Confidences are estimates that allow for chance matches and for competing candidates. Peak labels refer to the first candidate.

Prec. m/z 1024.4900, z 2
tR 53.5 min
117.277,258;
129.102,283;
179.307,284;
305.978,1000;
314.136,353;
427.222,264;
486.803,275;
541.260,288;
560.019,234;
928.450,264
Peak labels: 129.102 = y1-H2O; 314.136 = b3; 427.222 = b4; 541.260 = b5; 928.450 = y7
First choice: [Delta:H(2)C(2)]-EGTINVHDVETQFNQYK, 0.40; alternatively none of these, 0.60
Neutral mass: 2046.965 Da

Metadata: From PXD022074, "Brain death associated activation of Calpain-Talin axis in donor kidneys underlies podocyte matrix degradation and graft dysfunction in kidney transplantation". Source species: Homo sapiens. Sample conditions: run type: fraction series; material: kidney cortex biopsy, pooled; fraction: gel slice 19. enzyme=trypsin. Instrument = Q Exactive HF.